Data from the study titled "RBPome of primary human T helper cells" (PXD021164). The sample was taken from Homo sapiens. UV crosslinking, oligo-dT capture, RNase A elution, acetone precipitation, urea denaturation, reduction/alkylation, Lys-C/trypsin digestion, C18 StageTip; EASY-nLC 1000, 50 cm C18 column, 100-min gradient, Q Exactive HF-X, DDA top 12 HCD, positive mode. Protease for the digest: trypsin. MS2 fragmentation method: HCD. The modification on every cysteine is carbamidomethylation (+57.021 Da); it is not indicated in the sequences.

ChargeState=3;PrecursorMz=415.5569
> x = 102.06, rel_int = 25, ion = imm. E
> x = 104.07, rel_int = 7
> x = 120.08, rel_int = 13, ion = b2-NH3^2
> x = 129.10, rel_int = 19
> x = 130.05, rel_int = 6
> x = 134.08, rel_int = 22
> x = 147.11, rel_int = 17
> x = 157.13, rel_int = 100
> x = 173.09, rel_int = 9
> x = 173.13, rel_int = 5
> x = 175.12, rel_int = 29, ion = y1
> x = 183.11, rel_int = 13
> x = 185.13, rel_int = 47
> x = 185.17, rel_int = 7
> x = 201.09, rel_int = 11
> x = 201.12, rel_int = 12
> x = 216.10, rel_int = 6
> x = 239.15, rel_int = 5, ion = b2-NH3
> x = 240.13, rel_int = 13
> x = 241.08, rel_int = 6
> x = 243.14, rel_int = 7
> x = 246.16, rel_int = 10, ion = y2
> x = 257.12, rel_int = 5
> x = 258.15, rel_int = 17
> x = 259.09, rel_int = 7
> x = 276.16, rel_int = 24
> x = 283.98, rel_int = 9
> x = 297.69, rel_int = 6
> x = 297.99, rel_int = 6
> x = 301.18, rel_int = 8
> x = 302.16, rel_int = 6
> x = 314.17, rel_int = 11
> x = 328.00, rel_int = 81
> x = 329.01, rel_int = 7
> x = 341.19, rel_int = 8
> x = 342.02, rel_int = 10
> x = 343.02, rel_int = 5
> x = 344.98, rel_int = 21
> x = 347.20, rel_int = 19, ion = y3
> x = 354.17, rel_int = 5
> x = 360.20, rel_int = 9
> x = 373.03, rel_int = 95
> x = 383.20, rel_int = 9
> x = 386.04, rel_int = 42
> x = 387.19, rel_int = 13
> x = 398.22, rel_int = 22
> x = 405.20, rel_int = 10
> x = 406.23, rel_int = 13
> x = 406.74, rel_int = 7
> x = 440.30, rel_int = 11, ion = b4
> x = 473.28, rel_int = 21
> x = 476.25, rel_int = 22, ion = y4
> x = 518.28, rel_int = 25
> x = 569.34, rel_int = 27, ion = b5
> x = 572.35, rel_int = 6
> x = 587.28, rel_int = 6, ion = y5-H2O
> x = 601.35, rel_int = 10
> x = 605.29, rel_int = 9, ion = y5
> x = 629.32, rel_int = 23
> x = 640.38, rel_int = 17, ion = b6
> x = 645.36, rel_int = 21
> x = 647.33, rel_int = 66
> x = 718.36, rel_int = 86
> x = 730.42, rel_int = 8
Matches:
* VRLAEAEETAR | probable
PTMs: none
Formula: C51H89N17O19
Precursor mass error: -2.6 ppm
Explained intensity: 16%
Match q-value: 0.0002
Protein match: Cell cycle and apoptosis regulator protein 2 (CCAR2, Q8N163)
Protein positions: 866-876
Residues whose order the peaks leave open: V1-A4